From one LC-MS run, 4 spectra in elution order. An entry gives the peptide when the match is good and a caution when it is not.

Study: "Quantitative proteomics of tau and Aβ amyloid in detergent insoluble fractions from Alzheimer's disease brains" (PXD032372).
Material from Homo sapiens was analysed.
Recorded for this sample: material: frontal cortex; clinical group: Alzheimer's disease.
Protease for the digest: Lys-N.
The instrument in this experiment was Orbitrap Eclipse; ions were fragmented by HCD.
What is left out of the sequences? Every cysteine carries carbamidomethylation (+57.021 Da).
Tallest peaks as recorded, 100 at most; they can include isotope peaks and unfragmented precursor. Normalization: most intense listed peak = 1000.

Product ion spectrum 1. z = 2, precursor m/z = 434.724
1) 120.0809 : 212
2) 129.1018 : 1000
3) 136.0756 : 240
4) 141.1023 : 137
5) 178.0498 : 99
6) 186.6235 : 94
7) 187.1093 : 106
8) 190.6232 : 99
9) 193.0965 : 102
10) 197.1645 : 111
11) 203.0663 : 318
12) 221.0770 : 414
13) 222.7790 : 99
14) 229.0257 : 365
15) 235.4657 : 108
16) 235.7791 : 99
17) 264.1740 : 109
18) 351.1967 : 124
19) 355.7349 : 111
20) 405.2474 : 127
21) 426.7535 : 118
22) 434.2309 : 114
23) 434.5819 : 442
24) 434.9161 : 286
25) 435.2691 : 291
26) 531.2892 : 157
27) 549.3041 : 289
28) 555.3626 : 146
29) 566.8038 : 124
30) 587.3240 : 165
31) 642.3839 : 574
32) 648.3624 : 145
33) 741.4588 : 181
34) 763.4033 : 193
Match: KYLGSVDS
Assignment confidence: 85%
Share of listed intensity explained: 27%; Species: Homo sapiens; Order taken from the database: K1-L3, G4-S5
Peak identities: {"221.0770": "y2", "405.2474": "b3", "549.3041": "b5", "648.3624": "b6", "763.4033": "b7", "203.0663": "y2-H2O", "531.2892": "b5-H2O", "264.1740": "a2", "136.0756": "Imm-Y"}

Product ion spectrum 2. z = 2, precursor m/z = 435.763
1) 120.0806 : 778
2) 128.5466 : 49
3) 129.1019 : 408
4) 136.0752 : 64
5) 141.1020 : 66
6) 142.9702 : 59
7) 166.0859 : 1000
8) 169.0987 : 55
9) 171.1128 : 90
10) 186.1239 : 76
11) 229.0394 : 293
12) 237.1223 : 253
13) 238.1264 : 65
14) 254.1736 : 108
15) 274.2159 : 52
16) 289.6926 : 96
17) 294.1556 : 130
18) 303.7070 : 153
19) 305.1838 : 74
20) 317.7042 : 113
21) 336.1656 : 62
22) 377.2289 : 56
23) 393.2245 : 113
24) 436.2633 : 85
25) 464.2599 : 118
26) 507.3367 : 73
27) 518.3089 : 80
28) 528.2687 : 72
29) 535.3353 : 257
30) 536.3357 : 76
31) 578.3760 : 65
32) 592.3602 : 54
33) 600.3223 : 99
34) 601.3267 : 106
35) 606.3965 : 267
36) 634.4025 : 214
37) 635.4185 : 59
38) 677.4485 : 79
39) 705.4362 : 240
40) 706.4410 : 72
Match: KIHGVVAF
Assignment confidence: 70%
Peak identities: {"166.0859": "y1", "237.1223": "y2", "535.3353": "b5", "634.4025": "b6", "317.7042": "b6++", "705.4362": "b7", "518.3089": "b5-NH3", "507.3367": "a5", "677.4485": "a7", "171.1128": "int VA", "294.1556": "int HGV", "393.2245": "int HGVV", "120.0806": "Imm-F", "238.1264": "y2 isotope", "536.3357": "b5 isotope", "706.4410": "b7 isotope"}

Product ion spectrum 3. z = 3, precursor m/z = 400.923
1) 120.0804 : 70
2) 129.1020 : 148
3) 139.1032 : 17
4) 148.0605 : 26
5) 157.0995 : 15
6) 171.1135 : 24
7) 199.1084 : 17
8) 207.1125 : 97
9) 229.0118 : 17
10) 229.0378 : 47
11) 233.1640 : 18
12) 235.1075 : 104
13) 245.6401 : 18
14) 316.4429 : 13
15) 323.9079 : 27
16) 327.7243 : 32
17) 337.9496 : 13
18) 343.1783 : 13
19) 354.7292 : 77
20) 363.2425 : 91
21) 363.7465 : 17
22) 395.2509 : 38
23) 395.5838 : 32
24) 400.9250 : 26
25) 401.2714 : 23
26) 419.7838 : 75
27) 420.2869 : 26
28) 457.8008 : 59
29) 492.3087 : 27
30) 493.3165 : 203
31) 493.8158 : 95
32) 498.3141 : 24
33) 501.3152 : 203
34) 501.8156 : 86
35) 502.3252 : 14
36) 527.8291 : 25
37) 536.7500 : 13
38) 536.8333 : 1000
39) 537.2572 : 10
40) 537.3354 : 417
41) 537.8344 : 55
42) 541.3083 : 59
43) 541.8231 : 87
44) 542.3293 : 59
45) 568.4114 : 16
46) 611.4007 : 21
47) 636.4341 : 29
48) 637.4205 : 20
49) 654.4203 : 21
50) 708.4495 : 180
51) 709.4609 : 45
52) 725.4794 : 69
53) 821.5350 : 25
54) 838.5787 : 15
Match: KSFLPLIRRA
Assignment confidence: 90%
Share of listed intensity explained: 70%; Species: Homo sapiens; Order taken from the database: P5-A10
Peak identities: {"725.4794": "y6", "363.2425": "y6++", "419.7838": "y7++", "493.3165": "y8++", "536.8333": "y9++", "498.3141": "y4-NH3", "611.4007": "y5-NH3", "708.4495": "y6-NH3", "354.7292": "y6-NH3++", "821.5350": "y7-NH3", "527.8291": "y9-H2O++", "199.1084": "b2-NH3", "395.2509": "precursor-NH3+++", "400.9250": "precursor+++", "207.1125": "int SF-CO", "235.1075": "int SF", "636.4341": "int PLIRR", "120.0804": "Imm-F", "363.7465": "y6++ isotope", "395.5838": "precursor-NH3+++ isotope", "420.2869": "y7++ isotope", "493.8158": "y8++ isotope", "537.3354": "y9++ isotope", "537.8344": "y9++ 2nd isotope"}

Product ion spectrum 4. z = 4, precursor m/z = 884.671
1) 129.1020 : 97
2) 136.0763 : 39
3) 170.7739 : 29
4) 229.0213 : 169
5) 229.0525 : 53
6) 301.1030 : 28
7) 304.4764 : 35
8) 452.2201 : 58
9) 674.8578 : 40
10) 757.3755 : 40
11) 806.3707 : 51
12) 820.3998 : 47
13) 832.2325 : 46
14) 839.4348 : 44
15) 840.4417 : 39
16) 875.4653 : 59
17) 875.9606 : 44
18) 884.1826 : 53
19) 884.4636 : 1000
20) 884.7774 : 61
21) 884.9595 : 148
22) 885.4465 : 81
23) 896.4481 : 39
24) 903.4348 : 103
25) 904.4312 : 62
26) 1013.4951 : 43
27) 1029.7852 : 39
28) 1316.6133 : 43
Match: not identified